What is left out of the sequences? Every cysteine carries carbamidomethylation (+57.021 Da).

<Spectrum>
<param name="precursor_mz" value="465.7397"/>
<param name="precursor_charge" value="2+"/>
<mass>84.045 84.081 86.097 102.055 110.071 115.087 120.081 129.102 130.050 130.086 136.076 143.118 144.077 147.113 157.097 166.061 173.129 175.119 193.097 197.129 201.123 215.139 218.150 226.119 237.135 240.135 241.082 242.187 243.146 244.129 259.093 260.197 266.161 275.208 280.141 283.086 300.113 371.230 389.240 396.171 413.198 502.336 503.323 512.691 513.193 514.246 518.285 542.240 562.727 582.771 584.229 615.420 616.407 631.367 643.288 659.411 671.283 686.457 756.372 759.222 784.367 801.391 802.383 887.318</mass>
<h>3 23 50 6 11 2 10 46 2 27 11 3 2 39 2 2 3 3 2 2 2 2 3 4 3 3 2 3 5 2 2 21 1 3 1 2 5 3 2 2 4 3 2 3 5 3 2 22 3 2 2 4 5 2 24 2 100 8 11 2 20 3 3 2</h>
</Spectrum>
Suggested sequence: [+42.0106]-QEEIEIK, 90%
PTMs: acetylation on the N-terminus
Monoisotopic mass: 929.4706 Da
Mass error: -6.2 ppm
Explained intensity: 76%
Measured neutral mass: 929.465 Da
Residues the ladder does not order: Q1-E2
What each peak is: 671.283 [b5]; 86.097 [imm. L/I]; 129.102 [y1-H2O]; 147.113 [y1]; 130.086 [y1-NH3]; 643.288 [a5]; 84.081 [imm. K-NH3]; 542.240 [b4]; 260.197 [y2]; 784.367 [b6]; 756.372 [a6]; 102.055 [imm. E]; 300.113 [b2]; 243.146 [y4-NH3 2+]; 514.246 [a4]; 84.045 [imm. E-H2O]; 242.187 [y2-H2O]; 502.336 [y4]; 371.230 [y3-H2O]; 631.367 [y5]; 241.082 [internal-EE-H2O]; 283.086 [b2-NH3]; 259.093 [internal-EE]; 389.240 [y3]

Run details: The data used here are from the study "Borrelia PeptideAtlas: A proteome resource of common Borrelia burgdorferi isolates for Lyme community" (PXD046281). Species sampled: Borreliella burgdorferi. Sample conditions: run type: fraction series; strain: B31-5A4; extract: total proteome, high pH reversed-phase fractionation; fraction: fraction 8.